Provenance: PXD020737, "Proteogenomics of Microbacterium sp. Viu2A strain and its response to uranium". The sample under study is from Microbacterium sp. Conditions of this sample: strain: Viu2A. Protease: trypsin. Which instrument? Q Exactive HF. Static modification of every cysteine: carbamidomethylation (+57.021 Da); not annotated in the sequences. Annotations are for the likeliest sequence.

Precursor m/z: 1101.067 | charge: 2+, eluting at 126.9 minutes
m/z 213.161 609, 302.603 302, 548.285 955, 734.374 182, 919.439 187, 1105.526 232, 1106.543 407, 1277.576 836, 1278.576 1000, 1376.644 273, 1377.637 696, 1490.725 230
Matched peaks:
  548.285 y4
  919.439 y7
  1105.526 y8
  1277.576 y10
  1376.644 y11
  213.161 b2
  1278.576 y10 isotope
Peptide call: VLIANSNLVGDWANWPEFR (good, 90%)
Modifications: none
Calculated mass: 2200.1065 Da
Share of listed intensity explained: 69%
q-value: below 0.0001
Protein match: Urocanate hydratase (hutU, A0AAJ6ANV2)
Protein positions: 101-119
Measured neutral mass: 2200.119 Da
Order not shown by the fragments: V1-L2, I3-L8, G10-D11, A13-W15, P16-R19